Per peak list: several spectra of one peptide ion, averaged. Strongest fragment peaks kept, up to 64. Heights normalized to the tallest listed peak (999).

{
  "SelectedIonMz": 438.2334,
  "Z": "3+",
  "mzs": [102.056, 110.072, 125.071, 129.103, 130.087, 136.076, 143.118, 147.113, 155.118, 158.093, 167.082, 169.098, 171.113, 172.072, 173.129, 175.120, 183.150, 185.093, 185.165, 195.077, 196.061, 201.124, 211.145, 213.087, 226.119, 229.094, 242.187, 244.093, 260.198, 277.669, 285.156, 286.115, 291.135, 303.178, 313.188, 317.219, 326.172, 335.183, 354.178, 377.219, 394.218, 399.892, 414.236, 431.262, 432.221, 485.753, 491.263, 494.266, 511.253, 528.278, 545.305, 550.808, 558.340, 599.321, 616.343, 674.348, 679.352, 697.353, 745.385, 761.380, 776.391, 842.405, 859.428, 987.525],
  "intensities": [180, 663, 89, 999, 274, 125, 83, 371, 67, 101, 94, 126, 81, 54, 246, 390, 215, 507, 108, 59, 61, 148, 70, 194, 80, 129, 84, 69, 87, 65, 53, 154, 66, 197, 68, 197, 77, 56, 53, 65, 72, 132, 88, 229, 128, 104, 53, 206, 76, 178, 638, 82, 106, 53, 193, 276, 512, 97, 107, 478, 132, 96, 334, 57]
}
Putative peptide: DPIKNEANNGLK, probability 0.99
Mods: none
Chemical formula: C55H93N17O20
Calculated monoisotopic mass: 1311.6783 Da
Explained intensity: 58%
Bonds covered: 11 of 11
Fragment annotation:
129.103	y1-H2O
545.305	y5
185.093	a2
147.113	y1
859.428	y8
130.087	y1-NH3
431.262	y4
183.150	int. PI-CO
494.266	y9++
317.219	y3
213.087	b2
616.343	y6
102.056	immonium E
528.278	y5-NH3
286.115	int. NNG
399.892	y11+++
229.094	int. NN
745.385	y7
485.753	y9-NH3++
697.353	b6
842.405	y8-NH3
414.236	y4-NH3
260.198	y2
242.187	y2-H2O
143.118	int. GL-CO
550.808	y10++
171.113	int. GL
326.172	b3
211.145	int. PI
244.093	int. NE
195.077	b2-H2O
987.525	y9
172.072	int. NG
285.156	int. NGL

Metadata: The sample was prepared from Escherichia coli. Fragmentation | HCD.